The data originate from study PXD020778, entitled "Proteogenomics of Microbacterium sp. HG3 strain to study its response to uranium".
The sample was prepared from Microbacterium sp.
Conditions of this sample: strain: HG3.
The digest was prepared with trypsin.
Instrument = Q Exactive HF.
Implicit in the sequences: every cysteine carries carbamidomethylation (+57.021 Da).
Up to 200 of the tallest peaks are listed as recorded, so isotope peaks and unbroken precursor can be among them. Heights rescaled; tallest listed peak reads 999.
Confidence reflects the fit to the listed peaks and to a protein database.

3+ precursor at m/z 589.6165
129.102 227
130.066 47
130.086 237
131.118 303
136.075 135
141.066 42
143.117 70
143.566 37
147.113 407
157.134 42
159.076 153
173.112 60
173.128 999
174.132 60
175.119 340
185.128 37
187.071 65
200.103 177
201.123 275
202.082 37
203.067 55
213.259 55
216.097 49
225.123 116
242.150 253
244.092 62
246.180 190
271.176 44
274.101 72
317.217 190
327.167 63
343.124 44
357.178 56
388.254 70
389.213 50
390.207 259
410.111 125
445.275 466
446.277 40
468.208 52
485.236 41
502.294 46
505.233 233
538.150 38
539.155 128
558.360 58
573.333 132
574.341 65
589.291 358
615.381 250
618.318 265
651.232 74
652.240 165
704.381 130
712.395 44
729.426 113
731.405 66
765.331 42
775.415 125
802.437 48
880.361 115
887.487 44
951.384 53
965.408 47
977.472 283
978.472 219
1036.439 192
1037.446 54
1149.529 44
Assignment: ADYDRWSAALLDSQR (90%)
Modified residues: none
Theoretical neutral mass: 1765.8384 Da
Cleavages seen: 7 of 14
Fragment matches: 136.075 imm. Y; 159.076 a2; 175.119 y1; 187.071 b2; 390.207 y3; 505.233 y4; 618.318 y5; 731.405 y6; 802.437 y7; 965.408 b8; 1036.439 b9; 1037.446 b9 M+1; 1149.529 b10